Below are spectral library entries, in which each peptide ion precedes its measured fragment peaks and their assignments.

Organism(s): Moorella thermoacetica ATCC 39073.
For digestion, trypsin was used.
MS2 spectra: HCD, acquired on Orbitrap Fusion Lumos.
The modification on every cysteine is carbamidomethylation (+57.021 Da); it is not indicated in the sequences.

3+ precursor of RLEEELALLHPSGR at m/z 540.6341
1) 110.072|33 <immonium H>
2) 120.081|8
3) 129.103|7
4) 130.086|5
5) 136.076|27
6) 141.102|19
7) 157.133|6
8) 171.150|8
9) 175.120|14 <y1>
10) 178.252|10
11) 185.092|5
12) 187.086|7
13) 207.113|29
14) 233.165|19
15) 235.107|25
16) 260.105|8
17) 261.090|8
18) 261.159|11
19) 262.101|23
20) 263.087|17
21) 272.175|25
22) 277.146|23 <y5^2>
23) 280.114|17
24) 300.171|27
25) 334.176|7
26) 338.182|21
27) 341.108|6
28) 385.705|6 <b6^2>
29) 389.217|8
30) 416.225|100 <y4>
31) 421.223|7 <b7^2>
32) 456.276|6
33) 502.253|6
34) 528.288|13
35) 529.351|9
36) 530.349|15
37) 553.285|42 <y5>
38) 575.314|7
39) 602.838|7 <b10^2>
40) 611.275|11
41) 641.376|11
42) 644.374|11
43) 645.376|24
44) 646.371|28
45) 657.319|18 <b5>
46) 666.370|19 <y6>
47) 682.315|31
48) 720.408|7
49) 743.426|15
50) 744.445|25
51) 745.446|37
52) 770.403|15 <b6>
53) 777.396|8
54) 779.459|7 <y7>
55) 781.383|55
56) 841.440|46 <b7>
57) 843.512|14
58) 844.516|28
59) 850.484|5 <y8>
60) 878.443|14
61) 926.527|8 <a8>
62) 954.527|41 <b8>
63) 1039.616|15 <a9>
64) 1067.610|45 <b9>
Assignment confidence: 99%

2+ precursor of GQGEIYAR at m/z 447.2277
1) 120.081|6
2) 129.066|24
3) 129.102|46
4) 130.087|11
5) 136.076|18 <immonium Y>
6) 141.066|10
7) 141.102|5
8) 143.118|9
9) 147.113|16
10) 152.035|12
11) 158.093|13 <a2>
12) 167.081|7
13) 169.061|28 <b2-NH3>
14) 173.129|5
15) 175.119|56 <y1>
16) 186.088|22 <b2>
17) 186.123|6
18) 195.076|13
19) 198.088|6
20) 201.124|5
21) 204.135|6
22) 213.087|13
23) 226.119|6
24) 229.130|7 <y2-NH3>
25) 231.097|11
26) 240.098|5
27) 241.082|16
28) 243.109|5 <b3>
29) 246.156|15 <y2>
30) 249.160|6
31) 283.140|10
32) 284.125|14
33) 289.132|12
34) 292.093|5
35) 300.155|9 <int(GEI)>
36) 306.159|36
37) 308.666|9
38) 332.230|8
39) 361.027|6
40) 369.140|6
41) 392.192|10 <y3-NH3>
42) 402.250|5
43) 403.196|6
44) 409.220|41 <y3>
45) 409.711|5 <y7-H2O^2>
46) 419.244|16
47) 421.195|11
48) 429.245|5
49) 430.243|5
50) 431.193|7
51) 438.161|5
52) 506.277|43
53) 514.231|7
54) 519.776|6
55) 522.304|42 <y4>
56) 539.307|6
57) 616.325|5
58) 617.312|21
59) 634.335|24
60) 651.344|15 <y5>
61) 691.349|5
62) 708.368|100 <y6>
63) 713.395|17
64) 819.396|6 <y7-NH3>
Assignment confidence: 99%

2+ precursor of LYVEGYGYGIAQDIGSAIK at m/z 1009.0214
1) 110.071|8
2) 120.081|9
3) 129.102|17 <y1-H2O>
4) 130.086|10 <y1-NH3>
5) 136.076|81 <immonium Y>
6) 147.113|14 <y1>
7) 169.134|10
8) 171.113|10 <int(GI)>
9) 175.119|12
10) 178.241|45
11) 178.260|13
12) 193.097|8 <int(GY-CO)>
13) 201.124|12 <int(VE-CO)>
14) 221.093|11 <int(GY)>
15) 229.119|22 <int(VE)>
16) 235.144|17 <int(YV-CO)>
17) 242.152|7 <int(GIA)>
18) 244.093|9 <int(QD)>
19) 249.160|88 <a2>
20) 260.197|14 <y2>
21) 263.139|92 <int(YV)>
22) 277.155|100 <b2>
23) 278.115|11 <int(GYG)>
24) 286.140|21 <int(VEG)>
25) 300.156|8
26) 334.177|8 <int(YGI)>
27) 350.137|13 <int(EGY)>
28) 376.223|17 <b3>
29) 392.182|9 <int(YVE)>
30) 395.198|12
31) 418.267|10 <y4>
32) 421.210|7
33) 475.217|8
34) 475.286|38 <y5>
35) 485.238|9
36) 588.370|41 <y6>
37) 609.232|8
38) 626.278|10
39) 697.340|7
40) 703.396|23 <y7>
41) 705.327|8
42) 782.380|7 <b7>
43) 814.426|7 <y8-NH3>
44) 831.460|18 <y8>
45) 902.494|60 <y9>
46) 903.514|19
47) 989.494|7
48) 1015.574|10 <y10>
49) 1072.606|56 <y11>
50) 1133.487|8
51) 1235.666|22 <y12>
52) 1269.584|9
53) 1292.685|46 <y13>
54) 1455.743|15 <y14>
55) 1458.648|7
56) 1459.692|7
57) 1512.787|21 <y15>
58) 1513.764|17
59) 1530.626|12
60) 1558.620|10
61) 1559.651|10
62) 1641.814|11 <y16>
63) 1725.756|7
64) 1726.760|26
Assignment confidence: 99%

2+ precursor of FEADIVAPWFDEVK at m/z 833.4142
1) 120.081|50 <immonium F>
2) 129.102|13 <y1-H2O>
3) 130.087|7 <y1-NH3>
4) 136.076|8
5) 143.082|6
6) 147.113|11 <y1>
7) 159.092|7 <immonium W>
8) 169.097|8 <int(AP)>
9) 175.119|17
10) 178.253|16
11) 187.072|10 <int(AD)>
12) 201.123|10 <int(DI-CO)>
13) 211.144|6
14) 213.088|6
15) 214.118|6
16) 215.139|7
17) 229.119|12 <int(DI)>
18) 246.181|6 <y2>
19) 249.124|60 <a2>
20) 256.144|7 <int(PW-CO)>
21) 257.160|8
22) 258.108|6
23) 258.145|9
24) 275.169|6
25) 277.118|74 <b2>
26) 282.145|7
27) 284.139|19 <int(PW)>
28) 298.103|8 <int(EAD-H2O)>
29) 300.155|22 <int(ADI)>
30) 316.115|13 <int(EAD)>
31) 325.186|6
32) 345.181|7
33) 348.156|17 <b3>
34) 353.181|8
35) 371.189|6
36) 392.146|7 <int(FDE)>
37) 397.208|7
38) 401.204|6
39) 424.218|7
40) 431.209|11 <int(PWF)>
41) 463.181|41 <b4>
42) 490.253|17 <y4>
43) 546.232|21 <int(PWFD)>
44) 548.272|12
45) 576.255|8
46) 617.266|6
47) 637.319|22 <y5>
48) 647.275|9
49) 675.276|25 <int(PWFDE)>
50) 746.328|14
51) 774.344|17 <int(PWFDEV)>
52) 801.370|7
53) 817.384|7
54) 823.399|10 <y6>
55) 845.383|10
56) 920.451|100 <y7>
57) 973.481|7 <y8-H2O>
58) 991.489|62 <y8>
59) 1051.518|9
60) 1090.559|44 <y9>
61) 1115.525|7
62) 1203.644|11 <y10>
63) 1318.655|10
64) 1389.702|13 <y12>
Assignment confidence: 99%

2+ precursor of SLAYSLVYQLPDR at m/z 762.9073
1) 110.072|12
2) 120.081|25
3) 129.103|17
4) 130.087|9
5) 136.076|55 <immonium Y>
6) 143.119|13
7) 147.114|17
8) 159.093|7
9) 169.135|9
10) 173.129|75 <a2>
11) 175.119|43 <y1>
12) 177.103|12
13) 178.236|19
14) 178.256|28
15) 185.093|9 <int(PD-CO)>
16) 187.144|91
17) 197.129|8
18) 199.182|7
19) 201.124|84 <b2>
20) 207.114|16 <int(AY-CO)>
21) 213.089|11 <int(PD)>
22) 215.140|20
23) 218.152|18
24) 223.108|32 <int(YS-CO)>
25) 226.119|24
26) 229.121|7
27) 232.142|7
28) 235.108|8 <int(AY)>
29) 242.150|9 <int(QL)>
30) 251.104|12 <int(YS)>
31) 254.152|14 <b3-H2O>
32) 272.161|49 <b3>
33) 289.187|22
34) 299.176|9
35) 322.142|11 <int(AYS)>
36) 370.176|16 <y3-NH3>
37) 387.199|36 <y3>
38) 417.217|8 <b4-H2O>
39) 454.271|15
40) 459.296|11
41) 486.237|11
42) 500.285|24 <y4>
43) 502.256|9
44) 504.251|8 <b5-H2O>
45) 577.280|20
46) 583.312|7
47) 628.339|24 <y5>
48) 700.384|11
49) 754.393|7 <precursor-NH3^2>
50) 756.908|13
51) 791.404|100 <y6>
52) 812.425|9
53) 847.512|11
54) 890.474|81 <y7>
55) 960.596|9
56) 1003.561|43 <y8>
57) 1010.472|7
58) 1018.966|8
59) 1019.484|15
60) 1090.591|86 <y9>
61) 1117.646|9
62) 1253.656|37 <y10>
63) 1324.691|32 <y11>
64) 1327.669|8
Assignment confidence: 99%

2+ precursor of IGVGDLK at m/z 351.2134
1) 120.081|5
2) 129.102|41 <y1-H2O>
3) 130.066|3
4) 130.087|13 <y1-NH3>
5) 136.076|9
6) 141.102|3
7) 143.118|8 <a2>
8) 147.113|33 <y1>
9) 157.097|11 <int(GV)>
10) 158.092|5
11) 159.092|11
12) 169.133|7
13) 170.060|5
14) 171.113|13 <b2>
15) 175.119|45
16) 178.242|3
17) 185.165|35
18) 197.165|5
19) 199.181|3
20) 201.124|3
21) 204.134|9
22) 207.113|6
23) 208.116|11
24) 213.160|3
25) 214.119|4 <int(GVG)>
26) 216.102|3
27) 217.137|8
28) 225.160|6
29) 242.186|8 <a3>
30) 260.197|65 <y2>
31) 269.125|4
32) 272.124|16 <int(VGD)>
33) 280.102|3
34) 283.140|3
35) 286.140|3 <int(GDL)>
36) 287.135|5
37) 304.162|8
38) 316.129|5
39) 320.660|5
40) 326.182|5
41) 329.146|23 <int(GVGD)>
42) 333.193|4
43) 343.161|8
44) 343.209|6
45) 357.214|5 <y3-H2O>
46) 375.224|8 <y3>
47) 396.224|4
48) 397.209|4
49) 414.235|20 <y4-H2O>
50) 428.192|3
51) 432.246|30 <y4>
52) 442.230|11 <b5>
53) 455.205|5
54) 456.188|8
55) 456.291|7
56) 473.214|6
57) 474.286|5
58) 490.241|77
59) 531.313|16 <y5>
60) 553.299|4
61) 570.324|4 <y6-H2O>
62) 587.334|7
63) 588.335|100 <y6>
64) 603.325|23
Assignment confidence: 99%